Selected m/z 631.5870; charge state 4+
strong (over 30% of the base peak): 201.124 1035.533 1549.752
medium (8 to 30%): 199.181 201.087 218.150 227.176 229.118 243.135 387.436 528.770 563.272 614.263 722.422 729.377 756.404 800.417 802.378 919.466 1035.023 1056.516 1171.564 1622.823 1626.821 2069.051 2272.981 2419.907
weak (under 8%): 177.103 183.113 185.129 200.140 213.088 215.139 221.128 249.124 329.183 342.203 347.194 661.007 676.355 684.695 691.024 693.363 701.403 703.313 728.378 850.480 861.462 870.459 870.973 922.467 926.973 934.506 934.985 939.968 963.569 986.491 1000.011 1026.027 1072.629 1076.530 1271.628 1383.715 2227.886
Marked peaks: y2+ +AK (218.150) | y3+ +E (347.194) | y5+ +TD (563.272) | y6+ +I (676.355) | y8+ +DK (919.466) | y9+ +H (1056.516) | y9++ (528.770) | y10+ +D (1171.564) | y12+ +LV (1383.715) | y13++ +K (756.404) | y14+ +D (1626.821) | y15++ +L (870.459) | y16++ +E (934.985) | y18+ +AE (2069.051) | y18++ (1035.023) | b2+ +DI (229.118) | b3+ +L (342.203) | y2-H2O+ (200.140) | y3-H2O+ (329.183) | y15-H2O++ (861.462) | y18-H2O++ (1026.027) | a2+ (201.124) | internal LA (185.129) | internal IL-CO (199.181) | internal AE (201.087) | internal IT (215.139) | internal IL (227.176) | internal EL (243.135) | y18++ isotope (1035.533)
Proposed peptides:
#1 DILLAEELDKLVDHDKITDEAK	0.99
Molecular formula: C110H183N27O40 | Calculated mass: 2522.3116 Da | Precursor error: +2.9 ppm | Intensity explained: 58% | Bond coverage: 15 of 21 | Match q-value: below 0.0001 | Neutral mass: 2522.319 Da | Order taken from the database: D1-I2, A5-E6, L11-V12, D15-K16, T18-D19, A21-K22

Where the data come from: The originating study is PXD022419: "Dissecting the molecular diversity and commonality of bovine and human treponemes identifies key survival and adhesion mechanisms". Sample conditions: organism: Treponema phagedenis; material: cell pellet. The proteins underwent trypsin digestion. For these measurements the instrument was Q Exactive.